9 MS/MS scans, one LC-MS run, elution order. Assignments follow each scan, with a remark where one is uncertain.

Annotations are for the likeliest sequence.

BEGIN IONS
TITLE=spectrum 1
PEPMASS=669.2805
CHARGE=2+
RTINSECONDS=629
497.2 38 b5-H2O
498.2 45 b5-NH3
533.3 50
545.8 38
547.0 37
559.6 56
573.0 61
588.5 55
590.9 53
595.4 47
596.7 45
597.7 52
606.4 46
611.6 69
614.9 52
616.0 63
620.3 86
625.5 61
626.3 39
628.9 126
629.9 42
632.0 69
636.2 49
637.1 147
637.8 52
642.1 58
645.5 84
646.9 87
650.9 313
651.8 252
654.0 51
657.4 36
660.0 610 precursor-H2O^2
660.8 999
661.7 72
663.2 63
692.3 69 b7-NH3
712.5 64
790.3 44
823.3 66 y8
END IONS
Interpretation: QEAADGHPAMSSH
Reliability: speculative, 30%
Other candidates: none close

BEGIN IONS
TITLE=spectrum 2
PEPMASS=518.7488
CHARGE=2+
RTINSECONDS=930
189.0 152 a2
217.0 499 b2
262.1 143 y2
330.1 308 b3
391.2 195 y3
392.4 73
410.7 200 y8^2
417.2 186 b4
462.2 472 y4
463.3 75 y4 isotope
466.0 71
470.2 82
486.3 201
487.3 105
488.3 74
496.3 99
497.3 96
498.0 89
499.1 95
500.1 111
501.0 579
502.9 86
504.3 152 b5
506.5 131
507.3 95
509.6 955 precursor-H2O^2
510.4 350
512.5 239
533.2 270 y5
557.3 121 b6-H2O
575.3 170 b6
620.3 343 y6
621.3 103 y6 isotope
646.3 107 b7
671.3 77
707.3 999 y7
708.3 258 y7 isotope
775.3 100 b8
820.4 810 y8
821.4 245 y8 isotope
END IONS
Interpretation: SEISSAAESR
Reliability: firm, 99%
Other candidates: none close
Intensity explained: 72% | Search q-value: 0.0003 | Stretches of unproven order: S1-E2, S9-R10

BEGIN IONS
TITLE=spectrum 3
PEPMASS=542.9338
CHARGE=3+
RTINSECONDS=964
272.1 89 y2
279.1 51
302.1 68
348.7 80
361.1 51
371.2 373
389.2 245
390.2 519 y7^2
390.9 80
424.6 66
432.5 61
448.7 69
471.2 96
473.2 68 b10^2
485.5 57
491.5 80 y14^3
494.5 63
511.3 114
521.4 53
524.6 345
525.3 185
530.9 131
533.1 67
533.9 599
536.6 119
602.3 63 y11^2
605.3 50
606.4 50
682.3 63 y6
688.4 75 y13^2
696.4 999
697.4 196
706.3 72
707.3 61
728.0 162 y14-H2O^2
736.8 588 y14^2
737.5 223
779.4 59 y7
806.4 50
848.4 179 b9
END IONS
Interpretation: GPPTAGHTEPPSEPPR
Reliability: good, 90%
Other candidates: none close
Intensity explained: 29% | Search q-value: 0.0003 | Stretches of unproven order: G1-P2, T4-A5, G6-E9, P11-P14, P15-R16

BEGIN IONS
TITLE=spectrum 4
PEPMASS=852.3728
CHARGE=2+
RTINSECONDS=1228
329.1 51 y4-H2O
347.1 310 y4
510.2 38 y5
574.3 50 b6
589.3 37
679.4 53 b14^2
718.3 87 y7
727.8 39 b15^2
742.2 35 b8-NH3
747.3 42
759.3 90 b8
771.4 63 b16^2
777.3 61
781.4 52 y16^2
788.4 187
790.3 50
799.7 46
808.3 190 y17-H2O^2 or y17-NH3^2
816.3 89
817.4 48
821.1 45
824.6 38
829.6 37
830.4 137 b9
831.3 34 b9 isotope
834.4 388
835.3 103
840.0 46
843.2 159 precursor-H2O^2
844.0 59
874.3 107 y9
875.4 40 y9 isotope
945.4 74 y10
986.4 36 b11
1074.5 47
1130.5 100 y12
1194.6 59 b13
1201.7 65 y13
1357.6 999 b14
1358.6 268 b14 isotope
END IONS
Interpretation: AAC[Carbamidomethyl]AEAGQAGVHAYPSGS
Reliability: firm, 99%
Other candidates: none close
Intensity explained: 70% | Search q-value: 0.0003 | Stretches of unproven order: C3-E5, G7-Q8, G10-V11, H12-A13, G17-S18

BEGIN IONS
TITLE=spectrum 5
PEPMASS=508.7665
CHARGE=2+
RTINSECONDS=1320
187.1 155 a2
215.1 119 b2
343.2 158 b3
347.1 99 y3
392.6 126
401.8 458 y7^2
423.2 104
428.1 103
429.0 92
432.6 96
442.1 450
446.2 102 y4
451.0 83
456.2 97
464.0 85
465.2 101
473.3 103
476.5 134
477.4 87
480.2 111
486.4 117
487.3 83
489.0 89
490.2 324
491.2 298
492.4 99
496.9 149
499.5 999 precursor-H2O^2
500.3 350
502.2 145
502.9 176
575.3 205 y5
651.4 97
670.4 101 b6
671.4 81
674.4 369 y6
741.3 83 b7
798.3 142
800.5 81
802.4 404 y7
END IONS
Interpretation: DVQVEVAEK
Reliability: firm, 99%
Other candidates: none close
Intensity explained: 45% | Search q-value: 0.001 | Stretches of unproven order: D1-V2, E8-K9

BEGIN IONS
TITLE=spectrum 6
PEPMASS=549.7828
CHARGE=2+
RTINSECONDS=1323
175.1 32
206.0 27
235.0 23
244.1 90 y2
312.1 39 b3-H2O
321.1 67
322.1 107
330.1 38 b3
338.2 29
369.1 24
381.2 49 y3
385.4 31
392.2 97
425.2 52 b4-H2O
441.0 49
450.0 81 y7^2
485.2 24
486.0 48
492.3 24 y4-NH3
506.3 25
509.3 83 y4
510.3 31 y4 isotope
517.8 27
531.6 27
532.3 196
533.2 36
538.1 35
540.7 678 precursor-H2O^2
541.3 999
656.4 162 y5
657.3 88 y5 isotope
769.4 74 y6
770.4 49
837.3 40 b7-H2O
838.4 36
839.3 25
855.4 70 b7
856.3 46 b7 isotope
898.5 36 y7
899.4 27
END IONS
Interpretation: EAELFQHPK
Reliability: firm, 99%
Other candidates: none close
Intensity explained: 45% | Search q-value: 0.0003 | Stretches of unproven order: E1-A2, P8-K9

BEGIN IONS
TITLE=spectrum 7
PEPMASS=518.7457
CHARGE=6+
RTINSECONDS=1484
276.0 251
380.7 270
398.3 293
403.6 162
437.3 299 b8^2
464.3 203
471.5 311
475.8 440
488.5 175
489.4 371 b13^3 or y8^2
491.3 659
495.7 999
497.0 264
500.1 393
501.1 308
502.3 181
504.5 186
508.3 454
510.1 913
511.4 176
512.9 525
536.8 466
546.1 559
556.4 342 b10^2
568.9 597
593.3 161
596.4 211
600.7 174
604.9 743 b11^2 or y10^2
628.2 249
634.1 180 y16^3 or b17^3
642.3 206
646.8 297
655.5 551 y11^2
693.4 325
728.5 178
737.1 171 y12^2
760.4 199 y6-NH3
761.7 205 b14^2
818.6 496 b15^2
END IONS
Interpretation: LHLAEHDGTHPEQGLYTC[Carbamidomethyl]AAEHDLHQK
Reliability: good, 90%
Other candidates: none close
Intensity explained: 25% | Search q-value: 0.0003 | Stretches of unproven order: L1-G8, T9-H10, P11-G14, T17-K27

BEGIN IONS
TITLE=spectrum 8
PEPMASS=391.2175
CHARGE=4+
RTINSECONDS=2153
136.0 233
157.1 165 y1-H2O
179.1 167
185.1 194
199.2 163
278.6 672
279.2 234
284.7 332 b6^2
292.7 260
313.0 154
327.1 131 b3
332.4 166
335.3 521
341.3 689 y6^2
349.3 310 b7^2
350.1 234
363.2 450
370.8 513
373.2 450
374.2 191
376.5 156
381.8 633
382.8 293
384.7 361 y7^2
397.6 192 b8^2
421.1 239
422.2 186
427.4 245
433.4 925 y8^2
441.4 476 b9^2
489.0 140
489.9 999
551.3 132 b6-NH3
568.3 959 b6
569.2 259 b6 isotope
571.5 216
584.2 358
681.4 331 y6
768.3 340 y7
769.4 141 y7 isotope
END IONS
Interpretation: LGRGSPEPSALPPQR
Reliability: good, 85%
Other candidates: LANPATLLSLKNFC[Carbamidomethyl] (speculative, 5%)
Another sequence also explains some of the peaks.
Intensity explained: 42% | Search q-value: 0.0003 | Stretches of unproven order: L1-R3, G4-P6, A10-R15

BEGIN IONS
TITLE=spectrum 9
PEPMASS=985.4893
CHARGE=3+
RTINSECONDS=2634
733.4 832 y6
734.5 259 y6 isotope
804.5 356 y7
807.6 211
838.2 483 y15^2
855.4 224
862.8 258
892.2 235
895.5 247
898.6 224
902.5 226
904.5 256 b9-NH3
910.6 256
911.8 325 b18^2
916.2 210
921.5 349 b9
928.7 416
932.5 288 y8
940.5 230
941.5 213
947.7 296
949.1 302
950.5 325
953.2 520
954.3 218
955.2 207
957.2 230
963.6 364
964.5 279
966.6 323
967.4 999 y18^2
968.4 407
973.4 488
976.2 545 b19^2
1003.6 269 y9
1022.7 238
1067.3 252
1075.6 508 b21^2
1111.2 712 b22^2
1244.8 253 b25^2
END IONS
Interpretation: APGFLQLHGVDGSPGM[Oxidation]LEQAQAPGLYQR isolated at M+1
Reliability: good, 85%
Other candidates: none close
Intensity explained: 47% | Stretches of unproven order: A1-G9, D11-S13, P14-E18, P23-L25, Y26-R28

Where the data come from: Sample details: run type: standard; material: synthetic tryptic peptide pool. Fragmentation by CID; spectra measured on Orbitrap Fusion ETD. Low-resolution MS/MS; allow 0.5 m/z on fragment masses. The sample consists of synthetic peptides.